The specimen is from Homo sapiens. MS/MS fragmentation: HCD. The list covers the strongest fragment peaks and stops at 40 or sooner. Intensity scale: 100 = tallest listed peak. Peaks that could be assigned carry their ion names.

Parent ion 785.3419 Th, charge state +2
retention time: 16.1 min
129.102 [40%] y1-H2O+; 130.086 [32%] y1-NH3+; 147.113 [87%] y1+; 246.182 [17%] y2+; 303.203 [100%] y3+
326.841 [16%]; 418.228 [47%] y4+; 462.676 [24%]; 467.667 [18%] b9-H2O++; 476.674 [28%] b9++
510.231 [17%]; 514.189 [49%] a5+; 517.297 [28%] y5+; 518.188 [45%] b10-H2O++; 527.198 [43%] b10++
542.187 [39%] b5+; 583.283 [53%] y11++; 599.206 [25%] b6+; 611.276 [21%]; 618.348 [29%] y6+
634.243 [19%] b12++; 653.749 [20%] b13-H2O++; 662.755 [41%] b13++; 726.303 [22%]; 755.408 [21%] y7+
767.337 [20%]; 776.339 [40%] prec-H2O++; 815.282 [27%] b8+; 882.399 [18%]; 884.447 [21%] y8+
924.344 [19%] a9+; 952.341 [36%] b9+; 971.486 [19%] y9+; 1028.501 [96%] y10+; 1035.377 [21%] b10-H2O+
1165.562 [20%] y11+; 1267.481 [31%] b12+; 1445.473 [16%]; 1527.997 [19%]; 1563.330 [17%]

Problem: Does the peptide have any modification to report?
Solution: No modifications to list.

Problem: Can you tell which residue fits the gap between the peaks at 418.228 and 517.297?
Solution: The gap is 99.069, which matches valine (V), residue mass 99.068.

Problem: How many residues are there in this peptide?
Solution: 15 residues.

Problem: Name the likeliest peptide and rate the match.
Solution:
1) SSDDHGSEHTVDGVK (confidence 99%)

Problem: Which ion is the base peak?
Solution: At m/z 303.203 the ion is y3+, which denotes the last 3 residues (GVK), charge 1+.

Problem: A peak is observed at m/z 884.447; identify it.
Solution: m/z 884.447 is y8+: the last 8 residues (EHTVDGVK), charge 1+.